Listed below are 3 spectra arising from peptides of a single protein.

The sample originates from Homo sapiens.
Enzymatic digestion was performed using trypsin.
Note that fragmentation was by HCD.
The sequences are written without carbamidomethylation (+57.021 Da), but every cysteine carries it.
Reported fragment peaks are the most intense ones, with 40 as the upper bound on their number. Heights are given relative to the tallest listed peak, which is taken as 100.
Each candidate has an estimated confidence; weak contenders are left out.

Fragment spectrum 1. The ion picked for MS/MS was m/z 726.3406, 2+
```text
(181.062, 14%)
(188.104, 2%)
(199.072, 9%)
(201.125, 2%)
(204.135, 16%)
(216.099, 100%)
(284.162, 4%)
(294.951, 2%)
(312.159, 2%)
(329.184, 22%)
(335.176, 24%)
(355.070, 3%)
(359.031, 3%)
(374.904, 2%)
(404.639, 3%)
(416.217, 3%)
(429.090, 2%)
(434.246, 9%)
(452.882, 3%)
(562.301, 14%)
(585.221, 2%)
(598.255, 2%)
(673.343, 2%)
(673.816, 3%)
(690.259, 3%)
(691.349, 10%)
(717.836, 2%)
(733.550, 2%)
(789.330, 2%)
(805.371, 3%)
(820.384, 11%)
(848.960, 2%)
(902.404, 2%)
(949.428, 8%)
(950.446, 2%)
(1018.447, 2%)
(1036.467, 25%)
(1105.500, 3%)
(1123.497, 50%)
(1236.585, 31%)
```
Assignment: SQLSSEEEGAVMGK (prob. 0.99)
Explained peaks: a2 at 188.104; b2-NH3 at 199.072; int(LS) at 201.125; y2 at 204.135; b2 at 216.099; b3-NH3 at 312.159; b3 at 329.184; y3 at 335.176; b4 at 416.217; y4 at 434.246; y6 at 562.301; y7-H2O at 673.343; y13-H2O++ at 673.816; y7 at 691.349; precursor-NH3++ at 717.836; y8 at 820.384; y9 at 949.428; b10 at 1018.447; y10 at 1036.467; y11-H2O at 1105.500; y11 at 1123.497; y12 at 1236.585

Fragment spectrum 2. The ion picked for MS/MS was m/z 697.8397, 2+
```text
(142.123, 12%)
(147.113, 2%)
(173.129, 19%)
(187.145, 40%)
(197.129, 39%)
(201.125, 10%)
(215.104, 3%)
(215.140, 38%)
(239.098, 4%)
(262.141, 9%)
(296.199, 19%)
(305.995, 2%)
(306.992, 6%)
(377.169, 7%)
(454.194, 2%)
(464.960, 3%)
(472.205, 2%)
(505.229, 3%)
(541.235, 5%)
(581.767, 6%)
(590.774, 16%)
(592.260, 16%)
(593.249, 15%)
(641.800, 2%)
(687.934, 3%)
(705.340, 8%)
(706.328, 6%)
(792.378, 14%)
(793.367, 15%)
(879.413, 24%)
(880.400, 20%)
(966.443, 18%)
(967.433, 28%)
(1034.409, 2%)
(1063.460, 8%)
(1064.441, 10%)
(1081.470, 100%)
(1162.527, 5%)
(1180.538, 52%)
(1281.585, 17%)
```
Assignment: ITVN(deam)SSSLSQDDK (prob. 0.99)
Explained peaks: y1 at 147.113; int(TV-CO) at 173.129; a2 at 187.145; b2-H2O at 197.129; int(TV) at 201.125; int(VN(deam)) at 215.104; b2 at 215.140; y2 at 262.141; b3-H2O at 296.199; y3 at 377.169; y4 at 505.229; y10++ at 541.235; y11-H2O++ at 581.767; y11++ at 590.774; y5 at 592.260; y6 at 705.340; y7 at 792.378; y8 at 879.413; y9 at 966.443; y10-H2O at 1063.460; y10-NH3 at 1064.441; y10 at 1081.470; y11-H2O at 1162.527; y11 at 1180.538; y12 at 1281.585

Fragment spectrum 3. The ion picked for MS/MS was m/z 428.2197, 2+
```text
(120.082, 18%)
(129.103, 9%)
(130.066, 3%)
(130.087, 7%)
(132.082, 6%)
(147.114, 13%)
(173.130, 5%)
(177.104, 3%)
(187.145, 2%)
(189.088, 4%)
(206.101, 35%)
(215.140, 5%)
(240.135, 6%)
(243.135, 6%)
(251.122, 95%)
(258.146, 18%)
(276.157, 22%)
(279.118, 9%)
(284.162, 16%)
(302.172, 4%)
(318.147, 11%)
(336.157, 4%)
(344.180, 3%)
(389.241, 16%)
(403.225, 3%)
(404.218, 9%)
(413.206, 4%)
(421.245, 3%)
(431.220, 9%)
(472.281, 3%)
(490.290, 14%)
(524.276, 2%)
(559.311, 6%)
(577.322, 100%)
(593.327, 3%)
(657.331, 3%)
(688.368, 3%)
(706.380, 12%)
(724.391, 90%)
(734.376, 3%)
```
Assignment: MFSTLEK (prob. 0.99)
Explained peaks: Imm-F at 120.082; y1-H2O at 129.103; y1-NH3 at 130.087; y1 at 147.114; int(TL-CO) at 187.145; int(ST) at 189.088; int(TL) at 215.140; int(LE) at 243.135; a2 at 251.122; y2-H2O at 258.146; y2 at 276.157; b2 at 279.118; int(STL-H2O) at 284.162; int(STL) at 302.172; int(FST-H2O) at 318.147; int(FST) at 336.157; int(TLE) at 344.180; y3 at 389.241; y4-H2O at 472.281; y4 at 490.290; y5-H2O at 559.311; y5 at 577.322; y6-H2O at 706.380; y6 at 724.391

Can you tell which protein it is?
Centrosomal protein of 162 kDa (CEP162, Q5TB80).

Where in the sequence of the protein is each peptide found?
ITVNSSSLSQDDK (452-464), SQLSSEEEGAVMGK (471-484), MFSTLEK (524-530).

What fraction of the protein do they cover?
Sequence coverage is 2% (34 of 1403 residues).